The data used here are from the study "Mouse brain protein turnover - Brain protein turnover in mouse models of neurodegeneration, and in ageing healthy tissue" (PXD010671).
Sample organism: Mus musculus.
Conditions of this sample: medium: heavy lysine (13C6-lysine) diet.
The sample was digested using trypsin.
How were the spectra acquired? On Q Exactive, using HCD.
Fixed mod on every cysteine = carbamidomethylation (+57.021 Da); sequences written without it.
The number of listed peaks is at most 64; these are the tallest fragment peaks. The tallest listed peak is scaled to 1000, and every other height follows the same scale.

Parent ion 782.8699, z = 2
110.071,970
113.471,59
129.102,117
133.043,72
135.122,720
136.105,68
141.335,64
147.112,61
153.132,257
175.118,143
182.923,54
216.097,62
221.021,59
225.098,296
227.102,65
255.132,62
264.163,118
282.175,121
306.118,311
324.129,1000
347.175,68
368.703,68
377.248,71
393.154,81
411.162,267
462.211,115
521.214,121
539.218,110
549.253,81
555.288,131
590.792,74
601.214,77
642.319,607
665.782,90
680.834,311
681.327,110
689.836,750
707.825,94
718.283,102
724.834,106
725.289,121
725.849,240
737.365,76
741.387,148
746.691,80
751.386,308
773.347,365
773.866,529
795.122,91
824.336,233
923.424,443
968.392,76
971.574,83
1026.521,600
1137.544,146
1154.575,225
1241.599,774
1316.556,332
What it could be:
  DAHSQGEVVSCLEK[Label:13C(6)], 99%
Modified residues: a heavy SILAC label on K14
Formula: C57[13C]6H103N19O25S
Cleavages seen: 10 of 13
Protein: Golgi apparatus protein 1 (Glg1, Q61543)
Precursor neutral mass: 1563.725 Da
Residues whose order the peaks leave open: D1-A2, G6-E7, C11-L12
Marked peaks: y1 (153.132) | y2 (282.175) | y4 (555.288) | y5 (642.319) | y6 (741.387) | y9 (1026.521) | y10 (1154.575) | y11 (1241.599) | y12++ (689.836) | b3 (324.129) | b4 (411.162) | b5 (539.218) | b7 (725.289) | b9 (923.424) | b9++ (462.211) | y1-H2O (135.122) | y1-NH3 (136.105) | y2-H2O (264.163) | y3-H2O (377.248) | y10-NH3 (1137.544) | y12-H2O++ (680.834) | y12-NH3++ (681.327) | b3-H2O (306.118) | b4-H2O (393.154) | b5-H2O (521.214) | parent-H2O++ (773.866) | int(SQ) (216.097) | int(HS) (225.098) | immonium H (110.071) | immonium C(cam) (133.043)